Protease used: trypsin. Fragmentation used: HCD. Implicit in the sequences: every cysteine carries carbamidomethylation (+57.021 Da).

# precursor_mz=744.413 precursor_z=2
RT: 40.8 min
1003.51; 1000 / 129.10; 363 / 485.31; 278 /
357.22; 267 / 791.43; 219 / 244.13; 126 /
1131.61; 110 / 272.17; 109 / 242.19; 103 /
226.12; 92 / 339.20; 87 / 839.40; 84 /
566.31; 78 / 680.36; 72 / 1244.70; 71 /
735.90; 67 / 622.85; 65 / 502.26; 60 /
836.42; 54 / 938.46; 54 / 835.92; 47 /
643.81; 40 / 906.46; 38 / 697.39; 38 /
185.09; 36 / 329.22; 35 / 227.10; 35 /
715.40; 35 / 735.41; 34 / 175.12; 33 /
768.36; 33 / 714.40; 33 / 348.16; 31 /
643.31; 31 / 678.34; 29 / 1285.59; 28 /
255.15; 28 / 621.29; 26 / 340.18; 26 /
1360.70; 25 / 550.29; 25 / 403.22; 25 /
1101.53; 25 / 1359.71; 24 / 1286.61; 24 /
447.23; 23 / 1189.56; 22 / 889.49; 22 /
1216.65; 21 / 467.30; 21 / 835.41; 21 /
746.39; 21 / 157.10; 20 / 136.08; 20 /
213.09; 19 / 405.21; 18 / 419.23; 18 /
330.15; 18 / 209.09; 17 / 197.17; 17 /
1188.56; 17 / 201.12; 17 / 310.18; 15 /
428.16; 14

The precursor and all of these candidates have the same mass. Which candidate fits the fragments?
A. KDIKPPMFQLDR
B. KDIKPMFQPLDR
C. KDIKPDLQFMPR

Result: C, KDIKPDLQFMPR.

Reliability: 99%
Identified fragments: 175.12 [y1] | 185.09 [PD-CO internal] | 213.09 [PD internal] | 226.12 [b2-H2O] | 227.10 [b2-NH3] | 242.19 [IK internal] | 244.13 [b2] | 255.15 [y2-NH3] | 272.17 [y2] | 329.22 [a3] | 339.20 [b3-H2O] | 357.22 [b3] | 403.22 [y3] | 467.30 [b4-H2O] | 485.31 [b4] | 502.26 [y8(2+)] | 550.29 [y4] | 566.31 [y9(2+)] | 622.85 [y10(2+)] | 678.34 [y5] | 680.36 [y11(2+)] | 697.39 [b6] | 735.41 [prec-H2O(2+)] | 735.90 [prec-NH3(2+)] | 791.43 [y6] | 906.46 [y7] | 1003.51 [y8] | 1131.61 [y9] | 1216.65 [b10] | 1244.70 [y10]